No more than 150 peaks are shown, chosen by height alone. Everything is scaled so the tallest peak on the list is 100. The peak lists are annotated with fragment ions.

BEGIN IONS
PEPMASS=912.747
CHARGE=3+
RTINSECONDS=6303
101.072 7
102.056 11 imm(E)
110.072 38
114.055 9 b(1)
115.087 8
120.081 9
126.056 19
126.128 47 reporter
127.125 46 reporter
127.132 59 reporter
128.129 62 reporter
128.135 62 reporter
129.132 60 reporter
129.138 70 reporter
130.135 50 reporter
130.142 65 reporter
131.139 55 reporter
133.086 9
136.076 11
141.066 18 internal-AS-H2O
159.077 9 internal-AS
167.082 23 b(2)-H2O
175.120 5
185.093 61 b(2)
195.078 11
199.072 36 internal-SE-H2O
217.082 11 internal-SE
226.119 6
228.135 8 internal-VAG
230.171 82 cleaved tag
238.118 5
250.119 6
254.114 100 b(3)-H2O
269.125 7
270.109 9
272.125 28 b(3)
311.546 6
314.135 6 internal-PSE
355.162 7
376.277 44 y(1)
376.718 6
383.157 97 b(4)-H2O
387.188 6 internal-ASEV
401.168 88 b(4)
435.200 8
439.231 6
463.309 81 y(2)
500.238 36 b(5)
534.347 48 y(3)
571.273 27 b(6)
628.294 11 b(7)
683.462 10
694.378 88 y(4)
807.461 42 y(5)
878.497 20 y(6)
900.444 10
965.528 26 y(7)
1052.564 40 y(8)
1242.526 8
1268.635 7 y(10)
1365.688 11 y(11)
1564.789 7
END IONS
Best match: (ac)-AASEVAGLGAGT(ph)PS(ph)PSESSALC(cam)ASK(tmt)
Confidence: 0.90
Next best: none close
Share of listed intensity explained: 88%
Bond coverage: 17 of 24
Measured neutral mass: 2735.219 Da

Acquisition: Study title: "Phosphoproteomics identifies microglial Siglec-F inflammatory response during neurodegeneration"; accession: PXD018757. This sample is of Mus musculus origin. The sample: method: TMT labelled, phosphopeptide enrichment, LC-MS/MS. Protein cleavage by trypsin. Spectra were acquired by HCD fragmentation.